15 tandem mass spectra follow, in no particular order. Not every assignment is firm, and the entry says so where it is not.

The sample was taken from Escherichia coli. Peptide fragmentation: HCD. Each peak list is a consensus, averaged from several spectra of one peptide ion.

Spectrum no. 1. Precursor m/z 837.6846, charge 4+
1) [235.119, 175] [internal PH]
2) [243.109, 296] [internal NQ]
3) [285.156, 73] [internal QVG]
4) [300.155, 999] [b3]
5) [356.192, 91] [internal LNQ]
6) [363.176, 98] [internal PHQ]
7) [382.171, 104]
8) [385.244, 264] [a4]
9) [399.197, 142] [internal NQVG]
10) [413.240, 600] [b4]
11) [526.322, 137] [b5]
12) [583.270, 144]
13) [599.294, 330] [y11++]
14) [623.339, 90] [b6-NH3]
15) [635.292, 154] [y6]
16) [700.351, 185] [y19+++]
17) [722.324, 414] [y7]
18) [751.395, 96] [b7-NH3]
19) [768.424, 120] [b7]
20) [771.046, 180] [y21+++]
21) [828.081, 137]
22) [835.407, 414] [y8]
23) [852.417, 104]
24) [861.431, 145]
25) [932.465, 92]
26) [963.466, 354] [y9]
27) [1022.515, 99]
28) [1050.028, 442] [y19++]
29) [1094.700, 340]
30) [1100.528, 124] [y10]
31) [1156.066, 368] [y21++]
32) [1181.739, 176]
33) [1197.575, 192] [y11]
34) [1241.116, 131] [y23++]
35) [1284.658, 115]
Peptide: AIDLLNQVGIPDPASRLDVYPHQLSGGMSQR
Confidence: very likely, 90%

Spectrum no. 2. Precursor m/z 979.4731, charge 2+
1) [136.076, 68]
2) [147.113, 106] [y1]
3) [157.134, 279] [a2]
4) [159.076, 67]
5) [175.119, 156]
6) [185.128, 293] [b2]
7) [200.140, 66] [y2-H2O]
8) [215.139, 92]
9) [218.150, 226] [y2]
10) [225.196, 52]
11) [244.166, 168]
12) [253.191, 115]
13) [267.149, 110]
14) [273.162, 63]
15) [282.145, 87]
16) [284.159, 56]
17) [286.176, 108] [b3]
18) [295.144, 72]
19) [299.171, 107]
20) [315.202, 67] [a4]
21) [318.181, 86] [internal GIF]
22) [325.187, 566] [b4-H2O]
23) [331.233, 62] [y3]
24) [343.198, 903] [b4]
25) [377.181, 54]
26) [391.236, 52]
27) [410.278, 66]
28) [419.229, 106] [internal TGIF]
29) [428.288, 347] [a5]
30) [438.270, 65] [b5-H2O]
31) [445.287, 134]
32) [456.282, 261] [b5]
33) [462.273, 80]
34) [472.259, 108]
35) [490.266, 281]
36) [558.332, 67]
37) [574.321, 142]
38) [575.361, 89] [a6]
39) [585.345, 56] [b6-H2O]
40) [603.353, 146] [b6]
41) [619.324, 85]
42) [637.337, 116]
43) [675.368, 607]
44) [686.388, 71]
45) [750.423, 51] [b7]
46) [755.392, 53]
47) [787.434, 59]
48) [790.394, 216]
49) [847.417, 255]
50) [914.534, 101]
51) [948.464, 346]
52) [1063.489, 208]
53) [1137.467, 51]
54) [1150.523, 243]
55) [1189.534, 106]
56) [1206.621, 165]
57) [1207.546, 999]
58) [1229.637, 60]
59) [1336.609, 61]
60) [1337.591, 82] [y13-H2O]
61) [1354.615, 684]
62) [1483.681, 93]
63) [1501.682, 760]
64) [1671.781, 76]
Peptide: AITGIFFGSDTGN[Deamidated]TEN[Deamidated]IAK
Confidence: near certain, 99%

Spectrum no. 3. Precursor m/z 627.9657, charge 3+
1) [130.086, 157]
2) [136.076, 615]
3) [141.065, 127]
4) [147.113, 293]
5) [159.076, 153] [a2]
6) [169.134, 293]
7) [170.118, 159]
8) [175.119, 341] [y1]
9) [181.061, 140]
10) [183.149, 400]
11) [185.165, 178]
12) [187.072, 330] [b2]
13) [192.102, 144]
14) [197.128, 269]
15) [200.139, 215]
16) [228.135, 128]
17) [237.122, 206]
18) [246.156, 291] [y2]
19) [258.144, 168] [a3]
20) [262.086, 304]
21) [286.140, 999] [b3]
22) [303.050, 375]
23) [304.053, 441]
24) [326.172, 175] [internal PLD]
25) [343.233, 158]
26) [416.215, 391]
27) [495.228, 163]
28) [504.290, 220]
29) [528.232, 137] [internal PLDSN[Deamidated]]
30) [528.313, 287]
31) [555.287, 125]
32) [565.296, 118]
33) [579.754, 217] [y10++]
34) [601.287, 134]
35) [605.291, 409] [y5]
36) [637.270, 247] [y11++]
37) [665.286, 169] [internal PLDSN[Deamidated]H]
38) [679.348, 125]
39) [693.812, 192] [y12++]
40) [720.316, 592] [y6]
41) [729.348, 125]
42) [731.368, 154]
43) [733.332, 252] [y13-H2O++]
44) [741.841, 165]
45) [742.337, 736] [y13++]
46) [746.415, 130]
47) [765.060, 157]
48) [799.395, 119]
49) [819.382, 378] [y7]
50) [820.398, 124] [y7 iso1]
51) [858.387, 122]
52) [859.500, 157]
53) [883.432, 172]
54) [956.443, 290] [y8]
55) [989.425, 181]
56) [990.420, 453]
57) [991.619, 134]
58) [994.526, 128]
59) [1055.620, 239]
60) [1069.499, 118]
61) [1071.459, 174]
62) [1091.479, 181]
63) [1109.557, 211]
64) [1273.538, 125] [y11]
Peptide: ADVLPLDSN[Deamidated]HVN[Deamidated]TEEAR
Confidence: near certain, 99%

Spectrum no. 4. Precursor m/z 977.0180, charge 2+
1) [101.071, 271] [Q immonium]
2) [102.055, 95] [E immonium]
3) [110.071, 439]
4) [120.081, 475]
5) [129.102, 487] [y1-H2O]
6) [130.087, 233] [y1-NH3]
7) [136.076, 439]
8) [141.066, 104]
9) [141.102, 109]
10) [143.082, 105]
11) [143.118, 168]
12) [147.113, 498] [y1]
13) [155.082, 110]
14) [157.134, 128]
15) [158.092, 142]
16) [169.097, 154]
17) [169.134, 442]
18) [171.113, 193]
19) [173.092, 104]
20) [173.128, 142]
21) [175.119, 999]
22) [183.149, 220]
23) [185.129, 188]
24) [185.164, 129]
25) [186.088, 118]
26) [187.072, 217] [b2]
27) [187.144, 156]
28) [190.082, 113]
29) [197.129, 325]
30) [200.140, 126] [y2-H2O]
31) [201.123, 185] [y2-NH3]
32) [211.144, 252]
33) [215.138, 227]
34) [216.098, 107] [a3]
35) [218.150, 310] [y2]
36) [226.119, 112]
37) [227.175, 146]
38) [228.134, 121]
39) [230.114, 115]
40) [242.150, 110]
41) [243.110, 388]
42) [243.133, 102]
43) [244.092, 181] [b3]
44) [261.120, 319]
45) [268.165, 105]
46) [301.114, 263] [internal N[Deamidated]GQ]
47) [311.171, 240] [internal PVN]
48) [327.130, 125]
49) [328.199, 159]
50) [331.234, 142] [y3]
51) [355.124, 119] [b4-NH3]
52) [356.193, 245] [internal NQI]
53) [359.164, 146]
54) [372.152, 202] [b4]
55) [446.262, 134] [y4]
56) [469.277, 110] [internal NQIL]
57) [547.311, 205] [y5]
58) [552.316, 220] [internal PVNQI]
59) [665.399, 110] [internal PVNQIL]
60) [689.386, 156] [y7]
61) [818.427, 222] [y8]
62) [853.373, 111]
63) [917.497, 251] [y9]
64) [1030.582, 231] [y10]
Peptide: AN[Deamidated]GQPVNQILVEAATDIAK
Confidence: near certain, 98%

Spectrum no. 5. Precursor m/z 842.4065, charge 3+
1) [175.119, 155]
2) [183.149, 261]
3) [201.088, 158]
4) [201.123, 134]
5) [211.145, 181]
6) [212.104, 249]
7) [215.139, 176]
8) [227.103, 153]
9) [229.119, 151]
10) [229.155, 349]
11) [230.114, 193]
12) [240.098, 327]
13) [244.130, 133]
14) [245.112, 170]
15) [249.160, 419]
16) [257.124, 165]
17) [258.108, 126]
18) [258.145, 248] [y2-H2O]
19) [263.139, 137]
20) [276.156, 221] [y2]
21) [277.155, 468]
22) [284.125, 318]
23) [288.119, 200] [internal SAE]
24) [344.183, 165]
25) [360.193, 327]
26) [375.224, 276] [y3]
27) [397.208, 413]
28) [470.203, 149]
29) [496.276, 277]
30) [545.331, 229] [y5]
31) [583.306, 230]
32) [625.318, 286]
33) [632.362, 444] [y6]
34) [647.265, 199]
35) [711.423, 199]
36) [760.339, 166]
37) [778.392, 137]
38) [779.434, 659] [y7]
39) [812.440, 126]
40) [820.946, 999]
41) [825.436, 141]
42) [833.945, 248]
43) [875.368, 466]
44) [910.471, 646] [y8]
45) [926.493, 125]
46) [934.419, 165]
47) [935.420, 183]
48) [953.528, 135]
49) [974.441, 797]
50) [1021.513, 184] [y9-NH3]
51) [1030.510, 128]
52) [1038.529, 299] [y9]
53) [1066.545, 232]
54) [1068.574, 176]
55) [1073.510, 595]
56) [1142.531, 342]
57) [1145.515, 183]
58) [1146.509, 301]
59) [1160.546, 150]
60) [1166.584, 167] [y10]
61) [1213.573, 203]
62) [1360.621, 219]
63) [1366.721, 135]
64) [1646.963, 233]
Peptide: [Acetyl]-AMTYHLDVVSAEQQMFSGLVEK
Confidence: very likely, 90%

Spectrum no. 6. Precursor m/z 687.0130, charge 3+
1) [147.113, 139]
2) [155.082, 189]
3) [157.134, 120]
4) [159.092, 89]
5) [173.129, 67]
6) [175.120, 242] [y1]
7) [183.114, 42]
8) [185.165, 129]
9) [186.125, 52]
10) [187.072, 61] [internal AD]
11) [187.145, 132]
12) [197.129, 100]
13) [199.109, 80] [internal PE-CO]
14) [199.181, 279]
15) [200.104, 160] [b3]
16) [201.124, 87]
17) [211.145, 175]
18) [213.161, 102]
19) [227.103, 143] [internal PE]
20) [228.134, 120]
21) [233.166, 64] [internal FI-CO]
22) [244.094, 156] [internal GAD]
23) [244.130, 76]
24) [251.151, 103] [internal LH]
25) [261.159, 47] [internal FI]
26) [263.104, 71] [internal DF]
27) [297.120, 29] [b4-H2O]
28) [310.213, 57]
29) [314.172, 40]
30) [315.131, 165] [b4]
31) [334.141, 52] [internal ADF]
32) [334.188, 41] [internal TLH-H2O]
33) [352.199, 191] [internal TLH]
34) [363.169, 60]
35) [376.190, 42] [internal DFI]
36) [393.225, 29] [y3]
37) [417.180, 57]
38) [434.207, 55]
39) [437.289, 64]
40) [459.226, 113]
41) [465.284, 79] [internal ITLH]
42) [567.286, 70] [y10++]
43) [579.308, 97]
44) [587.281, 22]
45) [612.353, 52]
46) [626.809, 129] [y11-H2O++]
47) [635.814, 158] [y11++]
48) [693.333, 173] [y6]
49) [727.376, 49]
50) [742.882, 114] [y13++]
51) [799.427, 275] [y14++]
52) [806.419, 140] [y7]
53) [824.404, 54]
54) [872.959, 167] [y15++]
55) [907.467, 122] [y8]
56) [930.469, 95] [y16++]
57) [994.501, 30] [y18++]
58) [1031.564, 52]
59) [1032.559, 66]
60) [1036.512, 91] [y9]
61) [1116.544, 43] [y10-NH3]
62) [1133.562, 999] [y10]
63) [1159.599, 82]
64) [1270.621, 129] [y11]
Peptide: AGADFITLHPETIN[Deamidated]GQAFR
Confidence: near certain, 99%

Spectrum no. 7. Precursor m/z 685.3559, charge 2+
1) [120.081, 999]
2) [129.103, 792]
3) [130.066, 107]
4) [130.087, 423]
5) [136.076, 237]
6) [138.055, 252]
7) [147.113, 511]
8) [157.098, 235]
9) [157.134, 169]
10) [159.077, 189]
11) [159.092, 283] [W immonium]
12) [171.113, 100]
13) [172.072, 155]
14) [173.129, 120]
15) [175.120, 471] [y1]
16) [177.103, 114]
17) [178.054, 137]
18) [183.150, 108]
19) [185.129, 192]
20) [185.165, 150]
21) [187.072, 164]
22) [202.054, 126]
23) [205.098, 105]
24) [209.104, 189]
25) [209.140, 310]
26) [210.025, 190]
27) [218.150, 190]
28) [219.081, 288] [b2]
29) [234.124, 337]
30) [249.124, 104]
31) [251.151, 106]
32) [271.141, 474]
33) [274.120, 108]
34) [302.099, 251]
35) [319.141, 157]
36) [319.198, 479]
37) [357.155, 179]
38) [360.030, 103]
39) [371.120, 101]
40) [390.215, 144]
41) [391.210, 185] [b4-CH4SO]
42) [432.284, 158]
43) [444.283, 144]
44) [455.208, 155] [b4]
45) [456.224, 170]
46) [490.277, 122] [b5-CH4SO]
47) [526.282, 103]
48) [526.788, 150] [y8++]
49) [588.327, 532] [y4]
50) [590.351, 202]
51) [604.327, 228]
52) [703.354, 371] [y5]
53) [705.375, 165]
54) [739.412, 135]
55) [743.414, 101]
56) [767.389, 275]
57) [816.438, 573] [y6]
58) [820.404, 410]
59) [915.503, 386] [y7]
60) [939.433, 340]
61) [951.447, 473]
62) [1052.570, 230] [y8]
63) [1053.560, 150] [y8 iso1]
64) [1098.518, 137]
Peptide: AM[Oxidation]VHVLN[Deamidated]NIWR
Confidence: very likely, 95%

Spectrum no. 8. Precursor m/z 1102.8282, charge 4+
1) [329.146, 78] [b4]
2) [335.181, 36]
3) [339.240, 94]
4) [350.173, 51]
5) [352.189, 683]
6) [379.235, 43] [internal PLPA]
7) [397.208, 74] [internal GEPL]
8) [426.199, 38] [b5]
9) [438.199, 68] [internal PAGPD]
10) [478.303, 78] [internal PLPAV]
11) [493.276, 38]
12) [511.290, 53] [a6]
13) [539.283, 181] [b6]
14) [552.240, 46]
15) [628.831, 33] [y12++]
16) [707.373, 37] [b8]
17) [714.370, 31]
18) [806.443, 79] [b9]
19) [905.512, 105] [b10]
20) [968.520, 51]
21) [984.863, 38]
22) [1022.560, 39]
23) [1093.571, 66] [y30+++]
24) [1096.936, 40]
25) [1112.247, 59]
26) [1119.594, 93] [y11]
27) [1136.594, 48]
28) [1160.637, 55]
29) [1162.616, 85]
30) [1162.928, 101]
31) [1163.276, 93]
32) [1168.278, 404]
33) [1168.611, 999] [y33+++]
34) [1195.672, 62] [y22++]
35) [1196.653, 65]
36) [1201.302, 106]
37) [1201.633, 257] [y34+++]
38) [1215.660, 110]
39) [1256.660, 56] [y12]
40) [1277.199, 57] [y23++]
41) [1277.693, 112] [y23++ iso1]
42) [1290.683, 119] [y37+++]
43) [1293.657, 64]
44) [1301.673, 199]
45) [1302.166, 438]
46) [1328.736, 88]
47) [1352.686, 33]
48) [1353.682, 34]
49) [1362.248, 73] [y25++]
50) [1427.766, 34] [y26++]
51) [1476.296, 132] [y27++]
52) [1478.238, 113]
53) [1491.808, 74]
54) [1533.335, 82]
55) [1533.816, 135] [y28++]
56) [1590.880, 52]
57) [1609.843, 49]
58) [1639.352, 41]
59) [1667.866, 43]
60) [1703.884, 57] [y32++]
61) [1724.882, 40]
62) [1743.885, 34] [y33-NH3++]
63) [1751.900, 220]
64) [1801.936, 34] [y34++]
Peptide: AAGEPLPAVVPAGPDN[Deamidated]PMGLYALYIGRLYAIHGTNANFGIGLR
Confidence: very likely, 90%

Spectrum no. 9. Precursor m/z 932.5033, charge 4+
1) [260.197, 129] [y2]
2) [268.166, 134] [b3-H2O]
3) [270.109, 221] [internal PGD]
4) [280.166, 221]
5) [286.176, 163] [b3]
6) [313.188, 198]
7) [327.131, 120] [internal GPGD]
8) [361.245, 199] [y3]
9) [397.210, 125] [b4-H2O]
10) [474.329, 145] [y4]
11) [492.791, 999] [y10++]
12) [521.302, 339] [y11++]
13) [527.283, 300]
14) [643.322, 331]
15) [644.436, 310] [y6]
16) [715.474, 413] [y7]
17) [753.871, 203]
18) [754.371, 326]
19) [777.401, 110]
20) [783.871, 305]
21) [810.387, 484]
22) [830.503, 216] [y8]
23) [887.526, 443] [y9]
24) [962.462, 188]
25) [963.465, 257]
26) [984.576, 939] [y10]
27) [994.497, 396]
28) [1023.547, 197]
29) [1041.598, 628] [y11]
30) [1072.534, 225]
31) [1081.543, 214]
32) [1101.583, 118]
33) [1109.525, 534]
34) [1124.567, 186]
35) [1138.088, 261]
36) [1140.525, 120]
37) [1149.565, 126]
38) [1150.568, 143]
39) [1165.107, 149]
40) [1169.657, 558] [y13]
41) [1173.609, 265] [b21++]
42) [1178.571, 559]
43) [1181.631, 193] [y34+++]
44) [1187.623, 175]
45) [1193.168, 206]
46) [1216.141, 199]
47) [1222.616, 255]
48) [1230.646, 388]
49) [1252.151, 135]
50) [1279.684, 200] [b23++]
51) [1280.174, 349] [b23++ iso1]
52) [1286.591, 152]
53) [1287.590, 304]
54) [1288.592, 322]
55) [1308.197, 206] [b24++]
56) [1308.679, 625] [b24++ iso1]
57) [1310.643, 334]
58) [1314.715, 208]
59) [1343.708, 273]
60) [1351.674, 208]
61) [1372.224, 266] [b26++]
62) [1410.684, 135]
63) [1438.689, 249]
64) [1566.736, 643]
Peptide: AITETTEQLINEPLDHRGEVVLVGAGPGDAGLLTLK
Confidence: very likely, 90%

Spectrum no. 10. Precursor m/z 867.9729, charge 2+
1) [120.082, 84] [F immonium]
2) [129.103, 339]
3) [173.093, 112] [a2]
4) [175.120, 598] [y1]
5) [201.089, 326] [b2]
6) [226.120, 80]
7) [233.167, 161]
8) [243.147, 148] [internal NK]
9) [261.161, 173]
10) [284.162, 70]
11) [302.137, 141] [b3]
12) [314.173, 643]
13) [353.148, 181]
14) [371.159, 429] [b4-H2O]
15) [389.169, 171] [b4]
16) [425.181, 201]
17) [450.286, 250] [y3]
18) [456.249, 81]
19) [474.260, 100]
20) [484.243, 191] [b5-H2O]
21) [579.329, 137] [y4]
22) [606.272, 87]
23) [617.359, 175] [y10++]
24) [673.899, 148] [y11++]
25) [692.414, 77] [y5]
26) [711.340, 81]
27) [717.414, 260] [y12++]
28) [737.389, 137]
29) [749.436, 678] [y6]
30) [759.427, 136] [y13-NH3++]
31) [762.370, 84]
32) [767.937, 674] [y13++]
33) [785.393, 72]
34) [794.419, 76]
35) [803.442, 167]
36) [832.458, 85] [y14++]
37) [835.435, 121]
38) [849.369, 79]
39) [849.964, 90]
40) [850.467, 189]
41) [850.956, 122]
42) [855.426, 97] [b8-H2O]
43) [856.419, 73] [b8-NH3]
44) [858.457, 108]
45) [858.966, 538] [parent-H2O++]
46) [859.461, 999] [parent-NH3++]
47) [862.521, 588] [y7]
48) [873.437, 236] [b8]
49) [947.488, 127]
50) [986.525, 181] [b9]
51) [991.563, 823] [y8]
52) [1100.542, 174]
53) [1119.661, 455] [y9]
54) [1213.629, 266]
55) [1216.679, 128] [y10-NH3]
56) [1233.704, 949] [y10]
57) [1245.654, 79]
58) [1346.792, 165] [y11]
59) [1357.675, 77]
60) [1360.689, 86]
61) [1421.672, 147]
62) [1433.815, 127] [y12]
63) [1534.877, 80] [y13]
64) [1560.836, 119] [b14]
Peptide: AETSINKEIGLEFKR
Confidence: near certain, 99%

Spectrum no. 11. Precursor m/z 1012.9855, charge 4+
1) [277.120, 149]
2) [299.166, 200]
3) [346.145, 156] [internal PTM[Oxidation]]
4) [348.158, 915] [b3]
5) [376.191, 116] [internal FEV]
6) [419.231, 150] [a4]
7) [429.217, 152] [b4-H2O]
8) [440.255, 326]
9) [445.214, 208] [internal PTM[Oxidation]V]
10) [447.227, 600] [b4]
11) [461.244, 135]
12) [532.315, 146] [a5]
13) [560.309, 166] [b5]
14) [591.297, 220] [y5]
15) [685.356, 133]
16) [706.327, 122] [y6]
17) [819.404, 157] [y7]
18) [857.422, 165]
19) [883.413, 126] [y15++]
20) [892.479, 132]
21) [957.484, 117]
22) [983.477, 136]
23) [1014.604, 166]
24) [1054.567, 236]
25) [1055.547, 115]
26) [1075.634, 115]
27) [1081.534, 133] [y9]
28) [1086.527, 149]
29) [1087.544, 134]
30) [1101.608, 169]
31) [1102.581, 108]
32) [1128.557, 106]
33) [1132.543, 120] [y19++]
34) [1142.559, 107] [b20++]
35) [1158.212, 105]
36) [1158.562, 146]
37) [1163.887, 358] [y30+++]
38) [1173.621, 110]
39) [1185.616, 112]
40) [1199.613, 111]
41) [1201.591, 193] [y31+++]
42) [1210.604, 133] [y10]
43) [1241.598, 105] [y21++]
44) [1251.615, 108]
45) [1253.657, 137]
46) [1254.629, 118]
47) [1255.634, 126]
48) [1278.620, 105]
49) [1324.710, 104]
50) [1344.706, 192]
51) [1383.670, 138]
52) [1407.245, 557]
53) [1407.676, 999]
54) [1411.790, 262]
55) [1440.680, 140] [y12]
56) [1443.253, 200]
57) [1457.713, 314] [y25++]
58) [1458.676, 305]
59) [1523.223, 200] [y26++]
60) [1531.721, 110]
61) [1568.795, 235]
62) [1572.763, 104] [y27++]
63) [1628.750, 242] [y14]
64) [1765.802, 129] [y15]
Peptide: AFEVLPTM[Oxidation]VMTPYAAFQKELHGMTEEVYLDEMVGR
Confidence: likely, 80%
Alternatives: AFEVLPTMVM[Oxidation]TPYAAFQKELHGMTEEVYLDEMVGR (long shot, 5%)

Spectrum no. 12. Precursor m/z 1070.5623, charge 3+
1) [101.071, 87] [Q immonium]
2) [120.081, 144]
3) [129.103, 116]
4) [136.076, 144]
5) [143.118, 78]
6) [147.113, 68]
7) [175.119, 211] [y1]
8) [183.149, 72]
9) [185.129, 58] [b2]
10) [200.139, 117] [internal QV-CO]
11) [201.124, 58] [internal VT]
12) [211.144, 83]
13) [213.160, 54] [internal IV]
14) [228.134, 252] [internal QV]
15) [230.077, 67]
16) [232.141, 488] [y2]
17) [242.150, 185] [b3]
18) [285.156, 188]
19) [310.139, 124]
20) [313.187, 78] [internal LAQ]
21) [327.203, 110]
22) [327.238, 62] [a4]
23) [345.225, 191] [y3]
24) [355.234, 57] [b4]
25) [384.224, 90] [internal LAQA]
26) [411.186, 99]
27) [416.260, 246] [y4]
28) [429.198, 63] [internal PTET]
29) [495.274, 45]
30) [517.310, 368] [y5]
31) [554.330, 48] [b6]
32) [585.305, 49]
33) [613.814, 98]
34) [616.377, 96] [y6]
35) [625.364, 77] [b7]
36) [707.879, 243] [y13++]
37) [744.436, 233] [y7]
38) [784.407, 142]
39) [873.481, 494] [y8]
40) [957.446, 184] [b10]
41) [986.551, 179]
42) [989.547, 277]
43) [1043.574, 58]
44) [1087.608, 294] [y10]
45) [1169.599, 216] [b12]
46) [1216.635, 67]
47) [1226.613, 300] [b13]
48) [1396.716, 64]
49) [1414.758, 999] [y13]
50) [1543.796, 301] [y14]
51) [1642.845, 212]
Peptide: ALGLAQAGC[Carbamidomethyl]DIVGIN[Deamidated]IVEPTETIEQVTALGR
Confidence: near certain, 99%

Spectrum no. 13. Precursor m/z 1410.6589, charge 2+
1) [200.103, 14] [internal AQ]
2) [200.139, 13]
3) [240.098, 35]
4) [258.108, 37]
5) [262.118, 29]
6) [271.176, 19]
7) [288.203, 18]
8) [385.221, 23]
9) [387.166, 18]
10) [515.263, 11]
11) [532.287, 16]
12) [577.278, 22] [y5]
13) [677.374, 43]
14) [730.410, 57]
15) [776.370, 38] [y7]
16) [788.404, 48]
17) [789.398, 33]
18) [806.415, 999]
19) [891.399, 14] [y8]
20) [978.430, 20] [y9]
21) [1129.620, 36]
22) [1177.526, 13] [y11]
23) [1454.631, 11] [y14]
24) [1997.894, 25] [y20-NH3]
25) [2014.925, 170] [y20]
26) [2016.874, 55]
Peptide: AFTAGTSVAATSTVTGGYAQSDAQGQMNK
Confidence: very likely, 90%

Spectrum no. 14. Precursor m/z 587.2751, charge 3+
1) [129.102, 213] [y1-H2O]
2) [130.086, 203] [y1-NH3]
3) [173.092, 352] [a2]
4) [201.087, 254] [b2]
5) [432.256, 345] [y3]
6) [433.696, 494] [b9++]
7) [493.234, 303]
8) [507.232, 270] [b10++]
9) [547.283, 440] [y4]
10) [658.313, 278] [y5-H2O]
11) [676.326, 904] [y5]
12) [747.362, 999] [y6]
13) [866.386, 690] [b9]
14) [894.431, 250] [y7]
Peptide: AEHRGGSGNFAEDREK
Confidence: very likely, 90%

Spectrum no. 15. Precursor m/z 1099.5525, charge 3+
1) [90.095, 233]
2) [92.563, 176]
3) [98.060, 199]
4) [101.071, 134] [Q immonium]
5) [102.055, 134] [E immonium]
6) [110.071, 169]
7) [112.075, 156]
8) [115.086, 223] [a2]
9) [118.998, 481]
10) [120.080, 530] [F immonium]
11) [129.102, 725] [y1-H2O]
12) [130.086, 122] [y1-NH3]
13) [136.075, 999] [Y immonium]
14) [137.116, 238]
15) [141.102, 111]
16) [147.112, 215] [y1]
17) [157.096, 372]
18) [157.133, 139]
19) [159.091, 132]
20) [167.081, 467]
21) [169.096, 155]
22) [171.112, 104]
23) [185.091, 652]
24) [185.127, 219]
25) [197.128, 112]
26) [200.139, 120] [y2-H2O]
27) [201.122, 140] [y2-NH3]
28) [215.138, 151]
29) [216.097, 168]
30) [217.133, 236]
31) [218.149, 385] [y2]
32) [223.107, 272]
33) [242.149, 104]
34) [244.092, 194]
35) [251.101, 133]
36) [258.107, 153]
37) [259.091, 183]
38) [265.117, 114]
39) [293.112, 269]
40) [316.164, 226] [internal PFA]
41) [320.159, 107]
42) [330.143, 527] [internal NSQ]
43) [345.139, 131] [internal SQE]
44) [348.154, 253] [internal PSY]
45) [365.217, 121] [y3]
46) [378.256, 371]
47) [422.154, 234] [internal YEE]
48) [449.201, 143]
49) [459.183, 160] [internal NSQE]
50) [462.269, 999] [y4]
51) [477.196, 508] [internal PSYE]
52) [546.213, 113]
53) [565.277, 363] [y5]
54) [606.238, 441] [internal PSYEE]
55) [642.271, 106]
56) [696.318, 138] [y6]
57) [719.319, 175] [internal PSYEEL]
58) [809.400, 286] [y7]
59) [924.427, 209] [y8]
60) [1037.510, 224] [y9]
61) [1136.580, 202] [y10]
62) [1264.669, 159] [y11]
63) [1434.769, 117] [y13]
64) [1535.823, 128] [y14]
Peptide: AAPSYEELSNSQELLETGIKVIDLMCPFAK
Confidence: very likely, 90%